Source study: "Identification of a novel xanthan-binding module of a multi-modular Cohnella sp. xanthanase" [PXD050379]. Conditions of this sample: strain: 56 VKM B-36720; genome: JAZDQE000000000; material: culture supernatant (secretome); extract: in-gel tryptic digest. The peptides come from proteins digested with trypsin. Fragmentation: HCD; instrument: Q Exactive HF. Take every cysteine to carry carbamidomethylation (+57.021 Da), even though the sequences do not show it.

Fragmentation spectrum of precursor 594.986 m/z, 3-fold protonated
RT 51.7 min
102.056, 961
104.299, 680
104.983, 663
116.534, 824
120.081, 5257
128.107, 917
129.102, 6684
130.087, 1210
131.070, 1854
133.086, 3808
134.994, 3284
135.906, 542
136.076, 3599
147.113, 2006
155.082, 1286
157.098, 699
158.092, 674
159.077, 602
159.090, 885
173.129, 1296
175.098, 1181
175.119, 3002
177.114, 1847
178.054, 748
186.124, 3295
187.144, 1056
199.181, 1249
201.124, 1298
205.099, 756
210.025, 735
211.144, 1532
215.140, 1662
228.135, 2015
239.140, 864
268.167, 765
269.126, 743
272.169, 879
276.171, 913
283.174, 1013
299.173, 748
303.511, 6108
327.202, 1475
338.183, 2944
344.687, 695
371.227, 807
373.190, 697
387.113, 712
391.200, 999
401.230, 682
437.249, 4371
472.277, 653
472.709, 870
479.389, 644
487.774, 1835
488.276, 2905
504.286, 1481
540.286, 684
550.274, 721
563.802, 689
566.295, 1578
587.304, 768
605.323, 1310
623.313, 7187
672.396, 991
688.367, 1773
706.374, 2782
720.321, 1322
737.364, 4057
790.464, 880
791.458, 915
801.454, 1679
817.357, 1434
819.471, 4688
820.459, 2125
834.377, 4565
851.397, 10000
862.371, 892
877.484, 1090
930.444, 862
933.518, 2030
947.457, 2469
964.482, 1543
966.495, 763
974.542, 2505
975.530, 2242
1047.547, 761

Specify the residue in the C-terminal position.
It is arginine (R).

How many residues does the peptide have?
Residue count: 15.

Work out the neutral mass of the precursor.
It comes to 1781.936 Da, via (m/z − 1.00728) × 3.

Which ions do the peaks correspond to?
m/z 175.119: y1 +R
m/z 338.183: y2 +Y
m/z 437.249: y3 +V
m/z 566.295: y4 +E
m/z 623.313: y5 +G
m/z 737.364: y6 +N
m/z 851.397: y7 +N
m/z 964.482: y8 +L
m/z 276.171: b2 +FK
m/z 391.200: b3 +D
m/z 504.286: b4 +I
m/z 605.323: b5 +T
m/z 706.374: b6 +T
m/z 819.471: b7 +L
m/z 158.092: y1-NH3
m/z 720.321: y6-NH3
m/z 834.377: y7-NH3
m/z 947.457: y8-NH3
m/z 373.190: b3-H2O
m/z 688.367: b6-H2O
m/z 344.687: b6-H2O^2
m/z 801.454: b7-H2O
m/z 401.230: b7-H2O^2
m/z 187.144: internal IT-CO
m/z 215.140: internal IT
m/z 228.135: internal LN
m/z 102.056: immonium E
m/z 120.081: immonium F
m/z 136.076: immonium Y

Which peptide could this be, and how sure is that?
FKDITTLLNNGEVYR [high, 99%]

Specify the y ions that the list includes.
y1, y2, y3, y4, y5, y6, y7 and y8.